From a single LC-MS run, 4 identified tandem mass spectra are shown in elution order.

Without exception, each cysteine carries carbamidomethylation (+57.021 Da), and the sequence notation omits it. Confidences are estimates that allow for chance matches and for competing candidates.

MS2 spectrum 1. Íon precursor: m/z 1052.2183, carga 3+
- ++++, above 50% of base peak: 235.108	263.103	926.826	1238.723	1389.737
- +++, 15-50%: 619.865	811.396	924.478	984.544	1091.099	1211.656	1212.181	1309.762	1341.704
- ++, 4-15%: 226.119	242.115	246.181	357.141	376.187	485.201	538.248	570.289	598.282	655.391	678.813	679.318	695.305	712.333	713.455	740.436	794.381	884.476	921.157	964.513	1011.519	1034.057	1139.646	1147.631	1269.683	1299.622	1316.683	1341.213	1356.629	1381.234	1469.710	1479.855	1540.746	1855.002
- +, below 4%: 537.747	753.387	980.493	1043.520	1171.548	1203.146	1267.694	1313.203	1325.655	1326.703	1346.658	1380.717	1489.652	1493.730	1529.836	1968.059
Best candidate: DFIPGSDQLNVISCQGLAPSQGRPGLSLVK with an M+1 precursor - 0.90
Modified residues: only the fixed ones
Molecular formula: C137H225N39O44S
Backbone bonds with an ion: 15 of 29
Species: Homo sapiens
Assigned peaks:
ion	m/z
y2 +VK	246.181
y7	713.455
y12	1238.723
y12++	619.865
y13 +A	1309.762
y13++	655.391
y15 +GL	1479.855
y15++	740.436
y17++ +CQ	884.476
y18 +S	1855.002
y19 +I	1968.059
y19++	984.544
y20++ +V	1034.057
y21++ +N	1091.099
y22++ +L	1147.631
y23++ +Q	1211.656
y26++ +GSD	1341.213
y27++ +P	1389.737
y27+++	926.826
y28+++ +I	964.513
b2 +DF	263.103
b3 +I	376.187
y23-NH3++	1203.146
y27-H2O++	1380.717
y27-NH3++	1381.234
a2	235.108
internal PGS	242.115
internal PGSD	357.141
internal PGSDQ	485.201
internal PGSDQL	598.282
y26++ iso1	1341.704

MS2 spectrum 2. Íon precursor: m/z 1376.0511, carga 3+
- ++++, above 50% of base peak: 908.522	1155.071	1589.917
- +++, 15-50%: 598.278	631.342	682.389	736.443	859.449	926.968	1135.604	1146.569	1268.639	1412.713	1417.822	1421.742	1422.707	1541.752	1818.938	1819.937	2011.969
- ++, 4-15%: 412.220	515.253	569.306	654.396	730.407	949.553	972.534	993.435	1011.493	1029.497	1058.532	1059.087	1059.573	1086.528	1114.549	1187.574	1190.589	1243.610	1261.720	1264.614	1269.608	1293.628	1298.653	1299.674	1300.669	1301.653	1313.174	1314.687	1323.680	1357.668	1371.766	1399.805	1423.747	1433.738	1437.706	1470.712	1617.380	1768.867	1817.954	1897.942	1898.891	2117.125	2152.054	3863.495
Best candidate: SSLVELDLSYNKLKNIPTVNENLENYYLEVNQLEK - 0.90
Modified residues: none
Molecular formula: C184H293N45O62
Mass error: +3.8 ppm
Backbone bonds with an ion: 13 of 34
Species: Homo sapiens
Assigned peaks:
ion	m/z
y5	631.342
y6 +V	730.407
y7 +E	859.449
y8 +L	972.534
y9 +Y	1135.604
y10 +Y	1298.653
y11 +N	1412.713
y12 +E	1541.752
y14 +NL	1768.867
y15 +E	1897.942
y16 +N	2011.969
y19++ +PTV	1155.071
y21++ +NI	1268.639
y19-NH3++	1146.569
y22-H2O++	1323.680
internal PTVN	412.220

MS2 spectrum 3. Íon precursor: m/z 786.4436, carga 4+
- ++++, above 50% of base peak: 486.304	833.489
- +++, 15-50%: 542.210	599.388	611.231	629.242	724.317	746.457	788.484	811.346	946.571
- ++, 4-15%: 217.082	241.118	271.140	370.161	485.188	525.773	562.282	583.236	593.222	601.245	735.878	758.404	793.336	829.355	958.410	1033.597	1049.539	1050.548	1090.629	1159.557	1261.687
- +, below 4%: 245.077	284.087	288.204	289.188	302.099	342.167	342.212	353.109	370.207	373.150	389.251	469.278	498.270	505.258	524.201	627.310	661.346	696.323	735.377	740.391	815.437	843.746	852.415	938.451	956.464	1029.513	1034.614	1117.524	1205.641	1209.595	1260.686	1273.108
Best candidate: KLYRLGLGHNQIRM(+15.99)IENGSLSFLPTLR - 0.90
Modified residues: oxidation on M14
Molecular formula: C140H232N42O38S
Mass error: +7.0 ppm
Backbone bonds with an ion: 9 of 26
Species: Homo sapiens
Assigned peaks:
ion	m/z
y2 +LR	288.204
y3 +T	389.251
y4 +P	486.304
y5 +L	599.388
y6 +F	746.457
y7 +S	833.489
y8 +L	946.571
y9 +S	1033.597
y10 +G	1090.629
y4-NH3	469.278

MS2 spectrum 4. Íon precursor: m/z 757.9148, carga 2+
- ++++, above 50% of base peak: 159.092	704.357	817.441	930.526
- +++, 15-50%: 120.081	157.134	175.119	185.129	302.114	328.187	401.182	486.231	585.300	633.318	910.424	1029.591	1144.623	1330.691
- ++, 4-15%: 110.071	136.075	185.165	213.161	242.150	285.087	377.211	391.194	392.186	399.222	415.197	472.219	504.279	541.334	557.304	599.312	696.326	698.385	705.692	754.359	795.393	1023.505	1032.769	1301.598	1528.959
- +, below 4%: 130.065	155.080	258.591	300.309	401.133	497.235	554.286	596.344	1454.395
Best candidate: ALWDVIIAELTN(+0.98)R - 0.99
Modified residues: deamidation on N12
Molecular formula: C69H111N17O21
Mass error: +0.7 ppm
Backbone bonds with an ion: 10 of 12
Species: Homo sapiens
Assigned peaks:
ion	m/z
y1 +R	175.119
y3 +TN(+0.98)	391.194
y4 +L	504.279
y5 +E	633.318
y6 +A	704.357
y7 +I	817.441
y8 +I	930.526
y9 +V	1029.591
y10 +D	1144.623
y11 +W	1330.691
b2 +AL	185.129
b4 +WD	486.231
b5 +V	585.300
b6 +I	698.385
a2	157.134
a5	557.304
internal VI-CO	185.165
internal VI	213.161
internal WD	302.114
internal DVI	328.187
internal WDV	401.182
internal LWD	415.197
Imm-W	159.092

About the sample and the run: The sample material stems from Homo sapiens. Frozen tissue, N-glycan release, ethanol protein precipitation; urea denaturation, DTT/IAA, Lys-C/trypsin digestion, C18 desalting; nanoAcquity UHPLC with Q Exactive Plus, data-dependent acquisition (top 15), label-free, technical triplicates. Sample conditions: material: lung tissue; clinical group: adjacent non-malignant lung tissue; method: nanoLC-MS/MS, Q Exactive Plus, data-dependent, label-free. Frag. method: HCD.